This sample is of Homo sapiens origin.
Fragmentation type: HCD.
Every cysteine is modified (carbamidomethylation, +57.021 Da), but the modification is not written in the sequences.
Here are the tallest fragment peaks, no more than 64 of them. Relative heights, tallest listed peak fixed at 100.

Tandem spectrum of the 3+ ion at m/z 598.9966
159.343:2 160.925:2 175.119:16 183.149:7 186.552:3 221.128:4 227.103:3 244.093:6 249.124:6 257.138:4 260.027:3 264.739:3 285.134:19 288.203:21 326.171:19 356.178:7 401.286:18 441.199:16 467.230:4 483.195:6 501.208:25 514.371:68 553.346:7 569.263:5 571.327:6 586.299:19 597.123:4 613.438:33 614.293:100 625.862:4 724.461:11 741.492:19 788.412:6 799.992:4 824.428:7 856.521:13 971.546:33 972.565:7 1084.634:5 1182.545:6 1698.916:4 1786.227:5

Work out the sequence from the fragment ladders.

The neutral mass is 1793.968 Da for the 3+ precursor at m/z 598.9966.

The y ions, taken from the C-terminus, build up from water plus a proton (19.018):
y1 175.119: +156.101 = R
y2 288.203: +113.084 = L/I
y3 401.286: +113.083 = L/I
y4 514.371: +113.085 = L/I
y5 613.438: +99.067 = V
y6 741.492: +128.054 = Q
y7 856.521: +115.029 = D
y8 971.546: +115.025 = D
y9 1084.634: +113.088 = L/I
From: last y ion; to: whole peptide (MH+); difference: 710.34 = a gap (residues unknown)

b ladder from the N-terminus, baseline proton = 1.007:
b2 285.134: +284.127 = a gap consistent with F + H
b4 501.208: +216.074 = a gap consistent with D + T, or E + S
b5 614.293: +113.085 = L/I
b7 824.428: +210.135 = a gap consistent with L/I + P
b(n) 1182.545: +358.117 = a gap (residues unknown)

Across the two ladders, b 614.293 to the complement of y 1084.634: 97.06 = P

These singly charged ions give only part of the sequence: <gap 284.127><gap 216.074>LPLDDQVLLLR. Mass does not tell L from I, so L stands for either.

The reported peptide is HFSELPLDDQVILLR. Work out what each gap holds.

284.127 Da is HF, whose residues add up to 284.127.
216.074 Da is SE, whose residues add up to 216.075.
Its calculated mass is 1793.968 Da, and the precursor gives 1793.968.

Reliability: 99%
Peak assignments: 614.293 is b5, 514.371 is y4, 613.438 is y5, 971.546 is y8, 501.208 is b4, 288.203 is y2, 326.171 is int PLD, 741.492 is y6, 586.299 is a5, 285.134 is b2, 401.286 is y3, 175.119 is y1, 441.199 is int PLDD, 856.521 is y7, 824.428 is b7, 356.178 is b6²⁺, 1182.545 is b10, 483.195 is b4-H2O, 244.093 is int DQ, 1084.634 is y9, 257.138 is a2